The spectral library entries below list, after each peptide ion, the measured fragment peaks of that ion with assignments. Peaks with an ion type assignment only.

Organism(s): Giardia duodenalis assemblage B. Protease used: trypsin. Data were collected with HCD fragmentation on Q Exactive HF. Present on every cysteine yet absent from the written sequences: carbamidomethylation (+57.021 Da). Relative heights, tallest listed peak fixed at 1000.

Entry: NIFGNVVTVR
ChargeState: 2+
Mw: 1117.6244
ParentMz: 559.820
x: [86.10,87.06,120.08,175.12,200.14,205.10,228.13,271.14,274.19,319.14,418.21,474.30,573.37,687.41,744.44,874.47,891.50]
rel: [272,32,120,94,1000,19,175,18,16,24,24,109,38,60,301,21,712]
ion: ["immonium L/I","a1","immonium F","y1","a2","int FG","b2","int GNV","y2","int FGN","int FGNV","y4","y5","y6","y7","y8-NH3","y8"]
Est. probability: 99%

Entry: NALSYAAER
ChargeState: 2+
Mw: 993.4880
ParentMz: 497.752
x: [84.05,86.10,87.06,102.06,136.08,158.09,175.12,186.09,282.14,299.17,375.20,446.23,609.30,696.33,809.42]
rel: [91,1000,122,93,207,478,289,371,100,162,61,98,172,511,278]
ion: ["immonium E-H2O","immonium L/I","a1","immonium E","immonium Y","a2","y1","b2","b3-NH3","b3","y3","y4","y5","y6","y7"]
Est. probability: 99%

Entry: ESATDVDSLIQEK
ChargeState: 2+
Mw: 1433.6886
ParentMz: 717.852
x: [129.10,145.10,147.11,173.09,189.09,199.07,217.08,258.14,270.11,276.16,288.12,371.15,386.20,387.19,404.21,486.18,517.30,585.25,832.44,931.51,1046.54,1147.59]
rel: [339,191,197,189,250,470,312,172,458,171,180,278,343,362,382,269,344,151,1000,395,558,355]
ion: ["y1-H2O","int AT-CO","y1","int AT","a2","b2-H2O","b2","y2-H2O","b3-H2O","y2","b3","b4-H2O","y3-H2O","y3-NH3","y3","b5-H2O","y4","b6-H2O","y7","y8","y9","y10"]
Est. probability: 99%

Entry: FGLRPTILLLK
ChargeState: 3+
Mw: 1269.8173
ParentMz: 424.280
x: [120.08,129.10,130.09,147.11,177.10,199.18,205.10,227.18,242.19,260.20,327.22,373.28,486.37,533.87,562.38,672.38,785.47]
rel: [1000,152,96,170,38,28,21,33,21,97,28,23,31,51,236,24,34]
ion: ["immonium F","y1-H2O","y1-NH3","y1","a2","int IL-CO","b2","int IL","y2-H2O","y2","int GLR","y3","y4","y9++","y10++","b6","b7"]
Est. probability: 99%

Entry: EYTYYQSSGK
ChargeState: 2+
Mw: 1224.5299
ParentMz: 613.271
x: [101.07,102.06,129.10,130.09,136.08,147.11,204.13,265.12,275.10,291.17,292.13,293.11,376.15,378.20,488.24,489.23,506.25,669.32,832.38,933.43]
rel: [74,81,261,97,1000,225,87,665,134,125,100,112,206,322,94,149,259,592,233,271]
ion: ["immonium Q","a1","y1-H2O","y1-NH3","immonium Y","y1","y2","a2","b2-H2O","y3","int YQ","b2","b3-H2O","y4","y5-H2O","y5-NH3","y5","y6","y7","y8"]
Est. probability: 99%